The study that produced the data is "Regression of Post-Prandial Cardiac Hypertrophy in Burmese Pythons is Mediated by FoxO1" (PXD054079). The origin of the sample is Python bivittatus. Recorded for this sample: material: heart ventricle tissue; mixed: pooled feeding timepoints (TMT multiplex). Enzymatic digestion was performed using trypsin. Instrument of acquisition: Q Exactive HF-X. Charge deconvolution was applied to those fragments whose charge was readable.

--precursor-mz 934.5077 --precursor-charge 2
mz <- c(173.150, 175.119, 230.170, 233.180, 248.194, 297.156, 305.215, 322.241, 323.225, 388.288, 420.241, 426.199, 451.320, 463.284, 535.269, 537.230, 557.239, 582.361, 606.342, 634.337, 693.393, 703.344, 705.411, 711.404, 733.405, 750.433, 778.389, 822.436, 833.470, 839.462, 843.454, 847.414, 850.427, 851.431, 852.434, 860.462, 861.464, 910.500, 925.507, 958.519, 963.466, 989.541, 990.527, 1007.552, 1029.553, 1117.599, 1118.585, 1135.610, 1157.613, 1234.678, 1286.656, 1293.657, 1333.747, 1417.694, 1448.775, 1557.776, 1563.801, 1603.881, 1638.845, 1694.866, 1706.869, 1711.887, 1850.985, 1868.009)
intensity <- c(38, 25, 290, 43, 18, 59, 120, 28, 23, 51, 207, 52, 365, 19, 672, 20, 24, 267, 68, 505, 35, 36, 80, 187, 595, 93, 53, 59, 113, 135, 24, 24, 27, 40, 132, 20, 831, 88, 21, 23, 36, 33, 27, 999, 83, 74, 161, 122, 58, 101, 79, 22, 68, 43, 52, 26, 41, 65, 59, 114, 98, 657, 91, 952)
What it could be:
#1 [TMTpro]-DDVVQPAQEMK[TMTpro] [99%]
Chemical formula: C68[13C]14H136N16[15N]4O26S
From protein: Collagen alpha-3(VI) chain isoform X1 (COL6A3, A0A9F5IM57)
Residues: 560-570
Organism: Python bivittatus
Precursor neutral mass: 1867.001 Da
Order not fixed by the main ion series: none
Peak identities: y6 1007.552, precursor 1868.009, b5 861.464, b2 535.269, b4 733.405, b3 634.337, y1 451.320, y2 582.361, b1 420.241, y3 711.404, y7-NH3 1118.585, y4 839.462, y7 1135.610, cleaved tag 305.215, a5 833.470, y8 1234.678, y5 910.500, b7 1029.553, a4 705.411, b9 1286.656, y7-H2O 1117.599, y9 1333.747, a3 606.342, y4-NH3 822.436, int. QPA 297.156, b8 1157.613, y10 1448.775, int. PAQE 426.199, b10 1417.694, y3-H2O 693.393, y6-H2O 989.541, y6-NH3 990.527, int. PAQEM 557.239, b5-H2O 843.454, b6 958.519, precursor-H2O(2+) 925.507